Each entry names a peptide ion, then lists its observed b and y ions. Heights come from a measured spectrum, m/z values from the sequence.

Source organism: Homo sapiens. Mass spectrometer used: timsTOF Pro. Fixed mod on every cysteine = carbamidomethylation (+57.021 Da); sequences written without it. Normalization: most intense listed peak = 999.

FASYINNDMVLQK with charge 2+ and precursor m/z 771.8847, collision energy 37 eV
219.11 650 b(2)
388.26 475 y(3)
487.32 999 y(4)
696.34 657 b(6)
847.43 496 y(7)
961.48 538 y(8)
1056.45 63 b(9)
1074.56 538 y(9)
1268.60 643 b(11)
1324.66 608 y(11)

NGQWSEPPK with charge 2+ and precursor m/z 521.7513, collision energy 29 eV
341.22 999 y(3)
470.26 864 y(4)
486.21 916 b(4)
557.29 853 y(5)
743.37 874 y(6)
871.43 333 y(7)

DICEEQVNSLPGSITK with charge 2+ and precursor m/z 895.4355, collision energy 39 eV
248.16 210 y(2)
361.24 184 y(3)
389.15 124 b(3)
448.28 148 y(4)
518.19 386 b(4)
602.35 999 y(6)
647.23 157 b(5)
715.43 200 y(7)
775.29 343 b(6)
802.47 289 y(8)
874.36 253 b(7)
916.51 362 y(9)
988.40 169 b(8)
1015.58 21 y(10)
1075.44 160 b(9)
1143.64 179 y(11)
1188.52 31 b(10)
1272.68 119 y(12)

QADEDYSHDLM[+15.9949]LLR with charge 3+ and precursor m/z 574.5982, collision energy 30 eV
500.77 544 y(8)^2
548.32 977 y(4)
582.30 954 y(9)^2
639.81 887 y(10)^2
661.41 716 y(5)
704.33 537 y(11)^2
761.85 999 y(12)^2
776.43 581 y(6)
797.36 567 y(13)^2
913.49 641 y(7)

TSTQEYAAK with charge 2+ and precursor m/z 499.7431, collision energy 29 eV
289.19 999 y(3)
581.29 965 y(5)
709.35 932 y(6)
810.40 517 y(7)
897.43 505 y(8)

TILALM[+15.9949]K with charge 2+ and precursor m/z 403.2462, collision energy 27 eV
294.15 999 y(2)
407.23 892 y(3)
478.27 689 y(4)
591.35 941 y(5)
704.44 912 y(6)

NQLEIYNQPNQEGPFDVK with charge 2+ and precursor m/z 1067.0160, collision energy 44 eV
485.24 999 b(4)
598.32 876 b(5)
605.33 648 y(5)
662.35 868 y(6)
761.38 359 b(6)
1130.55 859 y(10)

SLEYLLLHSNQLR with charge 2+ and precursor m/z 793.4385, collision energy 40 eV
416.26 626 y(3)
493.23 390 b(4)
530.30 660 y(4)
606.31 737 b(5)
617.34 559 y(5)
719.40 415 b(6)
754.40 957 y(6)
867.48 152 y(7)
969.54 203 b(8)
980.56 999 y(8)
1093.65 796 y(9)

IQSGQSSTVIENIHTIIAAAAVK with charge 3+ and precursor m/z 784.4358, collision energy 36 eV
242.15 828 b(2)
246.18 269 y(2)
329.18 497 b(3)
386.20 409 b(4)
388.26 476 y(4)
514.26 523 b(5)
530.33 264 y(6)
601.29 419 b(6)
643.41 450 y(7)
688.33 295 b(7)
732.43 999 y(14)^2
756.50 140 y(8)
781.97 300 y(15)^2
832.49 466 y(16)^2
857.55 233 y(9)
876.01 347 y(17)^2
888.44 409 b(9)
919.52 47 y(18)^2
947.01 373 b(18)^2
982.53 129 b(19)^2
983.55 357 y(19)^2
994.60 399 y(10)
1055.58 481 y(21)^2
1221.73 248 y(12)
1350.77 212 y(13)

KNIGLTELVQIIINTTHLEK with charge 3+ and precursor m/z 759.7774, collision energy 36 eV
276.16 991 y(2)
356.23 999 b(3)
389.24 404 y(3)
435.26 709 b(8)^2
484.79 801 b(9)^2
526.30 69 y(4)
548.82 968 b(10)^2
591.35 739 y(10)^2
605.36 640 b(11)^2
627.38 336 b(6)
718.45 351 b(13)^2
728.39 968 y(6)
756.43 412 b(7)
761.45 519 y(13)^2
842.44 884 y(7)
869.51 648 b(8)
876.50 663 y(15)^2
955.52 473 y(8)
968.58 618 b(9)
1001.59 663 b(18)^2
1068.60 816 y(9)
1096.64 320 b(10)
1181.69 541 y(10)
1209.72 496 b(11)
1309.75 76 y(11)
1322.80 397 b(12)
1408.82 488 y(12)

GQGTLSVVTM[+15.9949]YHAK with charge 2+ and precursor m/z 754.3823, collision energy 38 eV
344.16 341 b(4)
355.21 999 y(3)
457.24 544 b(5)
518.27 490 y(4)
544.27 178 b(6)
643.34 544 b(7)
665.31 485 y(5)
766.36 430 y(6)
865.42 425 y(7)
1051.52 153 y(9)
1164.61 282 y(10)
1290.61 376 b(12)

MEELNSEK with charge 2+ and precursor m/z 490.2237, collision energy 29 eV
363.19 939 y(3)
390.13 683 b(3)
477.23 743 y(4)
590.31 466 y(5)
719.36 661 y(6)
848.40 999 y(7)